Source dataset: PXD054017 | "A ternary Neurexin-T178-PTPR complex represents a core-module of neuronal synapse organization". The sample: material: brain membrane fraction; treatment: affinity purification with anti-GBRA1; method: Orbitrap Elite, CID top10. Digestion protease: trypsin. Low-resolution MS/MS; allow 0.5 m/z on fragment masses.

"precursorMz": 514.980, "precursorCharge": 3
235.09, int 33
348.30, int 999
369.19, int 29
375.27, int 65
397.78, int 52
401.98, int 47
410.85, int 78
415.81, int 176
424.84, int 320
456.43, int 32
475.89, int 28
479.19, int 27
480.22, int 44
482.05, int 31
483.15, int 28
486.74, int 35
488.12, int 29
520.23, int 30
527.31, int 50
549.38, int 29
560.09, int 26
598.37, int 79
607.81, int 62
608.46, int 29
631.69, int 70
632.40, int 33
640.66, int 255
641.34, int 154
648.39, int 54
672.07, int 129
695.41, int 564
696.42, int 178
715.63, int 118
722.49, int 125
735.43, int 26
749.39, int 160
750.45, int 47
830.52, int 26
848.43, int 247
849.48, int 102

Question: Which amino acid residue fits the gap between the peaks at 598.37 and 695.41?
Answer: Difference 97.04, in line with proline (P) (residue mass 97.05).

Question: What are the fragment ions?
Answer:
y4 456.43
y5 527.31
y6 598.37
y7 695.41
y7++ 348.30
y8++ 397.78
y12++ 607.81
y13++ 672.07
y14++ 715.63
b7 749.39
b7++ 375.27
b8 848.43
b8++ 424.84
b8-H2O++ 415.81
y7 iso1 696.42
b7 iso1 750.45
b8 iso1 849.48

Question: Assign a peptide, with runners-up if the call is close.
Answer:
#1 ISKPPPEVPAAPVLK [high, 99%]

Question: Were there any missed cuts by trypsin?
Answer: None were missed.

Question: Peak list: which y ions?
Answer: y4, y5, y6, y7, y8, y12, y13 and y14.

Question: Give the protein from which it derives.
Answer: Gamma-aminobutyric acid receptor subunit alpha-4 (Gabra4, Q9D6F4, Mus musculus), residues 355 to 369; the same sequence is also encoded elsewhere (other genes: 1).

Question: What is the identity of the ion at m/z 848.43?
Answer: At m/z 848.43 the ion is b8, which denotes the first 8 residues (ISKPPPEV), charge 1+.